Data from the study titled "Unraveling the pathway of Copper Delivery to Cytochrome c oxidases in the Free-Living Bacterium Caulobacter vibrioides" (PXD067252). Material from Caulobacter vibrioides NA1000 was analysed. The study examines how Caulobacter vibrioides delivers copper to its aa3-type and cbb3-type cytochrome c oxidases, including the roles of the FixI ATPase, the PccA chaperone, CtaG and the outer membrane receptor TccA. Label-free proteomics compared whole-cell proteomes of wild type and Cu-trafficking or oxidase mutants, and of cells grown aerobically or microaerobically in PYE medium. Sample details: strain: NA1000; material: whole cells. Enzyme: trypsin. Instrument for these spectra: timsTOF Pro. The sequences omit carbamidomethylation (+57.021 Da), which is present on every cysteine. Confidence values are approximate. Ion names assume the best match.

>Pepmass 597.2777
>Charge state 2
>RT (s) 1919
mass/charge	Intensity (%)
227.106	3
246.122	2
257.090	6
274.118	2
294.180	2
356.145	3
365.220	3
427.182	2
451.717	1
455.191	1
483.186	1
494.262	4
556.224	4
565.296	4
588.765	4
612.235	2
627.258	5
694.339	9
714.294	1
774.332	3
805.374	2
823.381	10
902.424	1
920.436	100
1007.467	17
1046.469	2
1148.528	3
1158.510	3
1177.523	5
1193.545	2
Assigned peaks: y2 +FK 294.180, y3 +A 365.220, y4 +E 494.262, y5 +A 565.296, y6 +E 694.339, y7 +E 823.381, y8 +P 920.436, y9 +S 1007.467, b2 +WS 274.118, y7-18 805.374, y8-18 902.424, y8-18^2+ 451.717, a2 246.122, precursor-17^2+ 588.765, precursor 1193.545, internal PEE 356.145, internal PEEA 427.182, internal PEEAE 556.224, internal PEEAEA 627.258
Putative peptide: WSPEEAEAFK
Match confidence: secure, 99%
Alternatives: none
Modifications: none
Monoisotopic mass: 1192.5401 Da
Error: +0.7 ppm
Share of listed intensity explained: 85%
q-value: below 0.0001
Taxon: Caulobacter vibrioides
Measured neutral mass: 1192.541 Da
Residues whose order the peaks leave open: F9-K10